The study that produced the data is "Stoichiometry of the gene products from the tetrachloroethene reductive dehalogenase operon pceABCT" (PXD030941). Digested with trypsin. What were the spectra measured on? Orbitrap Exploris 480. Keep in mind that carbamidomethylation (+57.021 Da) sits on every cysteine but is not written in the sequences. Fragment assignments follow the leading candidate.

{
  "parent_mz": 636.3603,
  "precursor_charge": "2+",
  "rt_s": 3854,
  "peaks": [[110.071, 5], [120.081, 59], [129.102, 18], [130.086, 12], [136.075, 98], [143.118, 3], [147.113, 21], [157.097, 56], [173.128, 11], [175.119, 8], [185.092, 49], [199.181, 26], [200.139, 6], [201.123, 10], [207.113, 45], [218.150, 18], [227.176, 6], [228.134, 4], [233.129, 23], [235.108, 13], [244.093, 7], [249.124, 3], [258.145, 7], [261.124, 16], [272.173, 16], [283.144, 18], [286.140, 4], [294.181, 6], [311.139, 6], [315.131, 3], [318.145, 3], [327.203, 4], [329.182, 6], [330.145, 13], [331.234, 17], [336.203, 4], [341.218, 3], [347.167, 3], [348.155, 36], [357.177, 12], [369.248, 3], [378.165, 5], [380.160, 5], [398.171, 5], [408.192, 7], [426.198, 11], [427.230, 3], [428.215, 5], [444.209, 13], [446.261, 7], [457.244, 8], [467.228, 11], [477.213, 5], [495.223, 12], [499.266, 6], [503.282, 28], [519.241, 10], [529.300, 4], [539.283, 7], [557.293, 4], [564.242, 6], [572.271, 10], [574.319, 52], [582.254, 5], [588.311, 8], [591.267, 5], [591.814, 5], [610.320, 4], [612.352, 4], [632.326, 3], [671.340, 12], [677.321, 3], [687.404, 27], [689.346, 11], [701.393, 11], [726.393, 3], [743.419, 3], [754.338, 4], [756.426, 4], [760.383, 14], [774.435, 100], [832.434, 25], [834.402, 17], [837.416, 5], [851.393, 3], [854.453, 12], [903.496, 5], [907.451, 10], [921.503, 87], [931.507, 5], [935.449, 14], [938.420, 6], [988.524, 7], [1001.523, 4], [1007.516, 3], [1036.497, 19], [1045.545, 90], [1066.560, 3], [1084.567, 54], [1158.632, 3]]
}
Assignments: 175.119 (y1 +R); 347.167 (y3 +GD); 588.311 (y5 +QI); 701.393 (y6 +I); 832.434 (y7 +M); 931.507 (y8 +V); 988.524 (y9 +G); 1045.545 (y10 +G); 1158.632 (y11 +I); 227.176 (b2 +LI); 341.218 (b4 +GG); 330.145 (y3-NH3); 199.181 (a2)
Proposed peptide: LIGGVMIQIGDR
Confidence: 0.90
Close rivals: none close
Formula: C55H98N16O16S
Monoisotopic mass: 1270.7067 Da
Measured neutral mass: 1270.706 Da